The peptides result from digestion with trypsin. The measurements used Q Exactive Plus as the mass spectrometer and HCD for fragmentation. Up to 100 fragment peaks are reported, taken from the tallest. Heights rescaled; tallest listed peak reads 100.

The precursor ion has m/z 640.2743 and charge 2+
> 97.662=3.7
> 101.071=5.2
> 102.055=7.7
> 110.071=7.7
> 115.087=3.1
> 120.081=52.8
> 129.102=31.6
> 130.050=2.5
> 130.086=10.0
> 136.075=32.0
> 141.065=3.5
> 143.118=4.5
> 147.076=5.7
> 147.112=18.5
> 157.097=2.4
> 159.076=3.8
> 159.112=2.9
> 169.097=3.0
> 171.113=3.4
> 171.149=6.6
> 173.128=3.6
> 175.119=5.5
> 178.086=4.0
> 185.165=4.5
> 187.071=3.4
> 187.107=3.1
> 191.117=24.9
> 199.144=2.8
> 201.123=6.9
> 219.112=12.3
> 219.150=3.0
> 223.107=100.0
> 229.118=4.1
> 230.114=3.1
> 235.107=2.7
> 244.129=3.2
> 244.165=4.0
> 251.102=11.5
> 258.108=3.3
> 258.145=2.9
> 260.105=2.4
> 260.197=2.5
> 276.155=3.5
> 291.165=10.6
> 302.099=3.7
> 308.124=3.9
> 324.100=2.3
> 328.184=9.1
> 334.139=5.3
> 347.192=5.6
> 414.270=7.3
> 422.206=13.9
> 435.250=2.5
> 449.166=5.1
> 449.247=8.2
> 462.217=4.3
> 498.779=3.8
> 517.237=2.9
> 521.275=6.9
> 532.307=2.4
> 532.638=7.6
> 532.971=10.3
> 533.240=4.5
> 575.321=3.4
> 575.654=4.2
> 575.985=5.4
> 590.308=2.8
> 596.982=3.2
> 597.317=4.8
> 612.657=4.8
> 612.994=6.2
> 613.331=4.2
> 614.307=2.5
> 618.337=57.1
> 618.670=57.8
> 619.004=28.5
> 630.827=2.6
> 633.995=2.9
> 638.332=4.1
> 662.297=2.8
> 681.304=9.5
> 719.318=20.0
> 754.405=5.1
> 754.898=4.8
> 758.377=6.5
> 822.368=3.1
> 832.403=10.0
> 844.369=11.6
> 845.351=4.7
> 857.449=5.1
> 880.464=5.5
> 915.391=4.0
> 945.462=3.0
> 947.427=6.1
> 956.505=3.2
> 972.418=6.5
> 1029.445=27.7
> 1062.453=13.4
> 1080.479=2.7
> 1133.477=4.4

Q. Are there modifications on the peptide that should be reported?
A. Yes, it bears carbamidomethylation on C7.

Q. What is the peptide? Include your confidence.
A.
1. SYGGAYC[Carbamidomethyl]VMGSK | 0.99

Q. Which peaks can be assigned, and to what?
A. 129.102 = y(1)-18, 130.086 = y(1)-17, 136.075 = Y immonium, 147.112 = y(1), 223.107 = a(2), 251.102 = b(2), 291.165 = y(3), 308.124 = b(3), 422.206 = y(4), 521.275 = y(5), 681.304 = y(6), 844.369 = y(7), 972.418 = y(9), 1029.445 = y(10)

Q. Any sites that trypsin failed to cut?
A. None present.